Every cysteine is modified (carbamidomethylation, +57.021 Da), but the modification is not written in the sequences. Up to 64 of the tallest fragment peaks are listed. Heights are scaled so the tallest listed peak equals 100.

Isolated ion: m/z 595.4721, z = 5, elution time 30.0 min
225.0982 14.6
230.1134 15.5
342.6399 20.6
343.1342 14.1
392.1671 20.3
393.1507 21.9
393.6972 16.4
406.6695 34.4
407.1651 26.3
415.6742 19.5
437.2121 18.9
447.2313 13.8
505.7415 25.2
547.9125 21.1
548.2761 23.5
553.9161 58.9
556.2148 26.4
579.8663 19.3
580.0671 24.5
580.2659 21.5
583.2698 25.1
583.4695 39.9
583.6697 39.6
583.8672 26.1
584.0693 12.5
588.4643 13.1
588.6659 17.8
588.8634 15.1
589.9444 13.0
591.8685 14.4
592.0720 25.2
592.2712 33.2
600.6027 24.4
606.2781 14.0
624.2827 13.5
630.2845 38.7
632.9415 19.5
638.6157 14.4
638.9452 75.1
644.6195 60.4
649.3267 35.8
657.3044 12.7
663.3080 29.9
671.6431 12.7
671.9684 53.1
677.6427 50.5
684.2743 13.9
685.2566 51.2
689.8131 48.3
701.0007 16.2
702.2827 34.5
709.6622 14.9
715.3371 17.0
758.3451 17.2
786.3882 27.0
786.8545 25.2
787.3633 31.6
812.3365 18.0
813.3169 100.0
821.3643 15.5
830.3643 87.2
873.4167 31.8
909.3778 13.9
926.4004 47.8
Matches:
1. QGSHYEQLVDR[+0.9840]SGHSGSHHSHTTSQGR 85%
Precursor error: -0.6 ppm; Bonds covered: 15 of 26; Source protein: Filaggrin (FLG, P20930); Taxon: Homo sapiens; Order not shown by the fragments: Q1-E6, S15-H18, S24-R27
Interpreted peaks: int SH 225.0982, b(6)-18^2 342.6399, b(6)-17^2 343.1342, b(4)-18 392.1671, b(4)-17 393.1507, y(7)^2 393.6972, b(7)-18^2 406.6695, b(7)-17^2 407.1651, b(7)^2 415.6742, y(8)^2 437.2121, y(4) 447.2313, y(9)^2 505.7415, y(5) 548.2761, y(16)^3 553.9161, b(5)-17 556.2148, prec-18^5 591.8685, prec-17^5 592.0720, prec-17^5 iso1 592.2712, y(17)^3 606.2781, y(18)^3 644.6195, y(6) 649.3267, y(19)^3 677.6427, b(6)-18 684.2743, b(6)-17 685.2566, y(13)^2 689.8131, b(6) 702.2827, y(20)^3 715.3371, y(14)^2 758.3451, y(7) 786.3882, y(15)^2 786.8545, y(15)^2 iso1 787.3633, b(7)-18 812.3365, b(7)-17 813.3169, y(16)-18^2 821.3643, y(16)^2 830.3643, y(8) 873.4167, b(8)-17 926.4004

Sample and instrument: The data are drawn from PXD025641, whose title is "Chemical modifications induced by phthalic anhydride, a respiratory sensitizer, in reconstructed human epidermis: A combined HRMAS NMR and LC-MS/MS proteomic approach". organism=Homo sapiens. The sample: material: reconstructed human epidermis. enzyme=trypsin. What were the spectra measured on? Q Exactive HF.